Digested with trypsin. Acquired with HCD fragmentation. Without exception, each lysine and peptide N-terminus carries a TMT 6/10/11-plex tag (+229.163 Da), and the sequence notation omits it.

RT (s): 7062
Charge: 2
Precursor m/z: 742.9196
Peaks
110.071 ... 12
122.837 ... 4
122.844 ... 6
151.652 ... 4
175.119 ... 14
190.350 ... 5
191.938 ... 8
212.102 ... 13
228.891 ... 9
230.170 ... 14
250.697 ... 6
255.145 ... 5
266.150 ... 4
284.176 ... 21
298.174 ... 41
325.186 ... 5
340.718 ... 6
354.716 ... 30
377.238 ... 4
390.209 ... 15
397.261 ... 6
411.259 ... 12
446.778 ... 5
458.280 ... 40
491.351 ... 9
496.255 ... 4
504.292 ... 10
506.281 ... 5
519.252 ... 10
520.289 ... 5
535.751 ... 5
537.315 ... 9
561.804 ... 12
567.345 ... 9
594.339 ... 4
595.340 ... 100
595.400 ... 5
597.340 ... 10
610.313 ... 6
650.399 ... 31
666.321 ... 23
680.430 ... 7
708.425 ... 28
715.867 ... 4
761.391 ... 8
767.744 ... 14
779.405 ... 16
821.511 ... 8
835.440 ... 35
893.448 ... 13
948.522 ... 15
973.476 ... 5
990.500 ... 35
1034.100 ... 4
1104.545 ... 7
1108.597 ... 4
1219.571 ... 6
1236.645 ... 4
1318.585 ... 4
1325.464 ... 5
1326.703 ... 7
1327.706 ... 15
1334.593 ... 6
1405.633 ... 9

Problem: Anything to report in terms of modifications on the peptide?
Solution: No, none.

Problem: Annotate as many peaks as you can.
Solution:
175.119 y1
537.315 y5
650.399 y6
1108.597 y10
377.238 b1
506.281 b2
835.440 b5
948.522 b6
255.145 y2-NH3
520.289 y5-NH3
230.170 intact tag

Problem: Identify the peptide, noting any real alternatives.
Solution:
* FELTDIPPAPR (confidence 0.99)
Looks chimeric with: LDHIIADDNPNLFESQR, 3+, precursor 742.72. Ions: y3 390.209, b2 458.280, y4 519.252, b3 595.340, y5 666.321, b4 708.425, y6 779.405, b5 821.511, y7 893.448, y8 990.500, y9 1104.545, y10 1219.571, b9 1236.645, y11 1334.593, y12 1405.633